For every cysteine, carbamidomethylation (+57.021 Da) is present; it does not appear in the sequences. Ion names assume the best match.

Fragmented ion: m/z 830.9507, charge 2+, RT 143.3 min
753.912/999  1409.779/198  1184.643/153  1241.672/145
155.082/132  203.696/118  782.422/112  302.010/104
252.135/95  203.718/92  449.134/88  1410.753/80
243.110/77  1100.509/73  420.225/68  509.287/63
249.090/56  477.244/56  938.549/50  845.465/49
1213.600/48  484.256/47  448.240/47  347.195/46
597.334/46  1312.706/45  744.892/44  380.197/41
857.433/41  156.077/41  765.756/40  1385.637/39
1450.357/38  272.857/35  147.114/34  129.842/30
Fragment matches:
147.11 → y1 +K
347.20 → y3 +AE
448.24 → y4 +T
845.47 → y8
1184.64 → y11 +PLE
1241.67 → y12 +G
1312.71 → y13 +A
1409.78 → y14 +P
753.91 → y15(2+) +P
782.42 → y16(2+) +G
155.08 → b2 +PG
252.14 → b3 +P
420.23 → b5 +PA
477.24 → b6 +G
Candidates:
- PGPPAGPLEINGLTAEK (prob. 99%)
Modified residues: none; Formula: C74H121N19O24; Monoisotopic mass: 1659.8832 Da; Precursor mass error: +2.2 ppm; Bond coverage: 10 of 16; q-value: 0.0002; Species: Homo sapiens; Residues the ladder does not order: P7-E9, I10-L13, A15-E16

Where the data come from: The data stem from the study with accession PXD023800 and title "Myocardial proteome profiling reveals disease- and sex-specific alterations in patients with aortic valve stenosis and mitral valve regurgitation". Sampled organism(s): Homo sapiens. Recorded for this sample: run type: pooled QC; method: Q Exactive HF-X, label-free data-dependent acquisition, unfractionated. The protein sample was treated with trypsin for digestion. Fragmentation mode: HCD.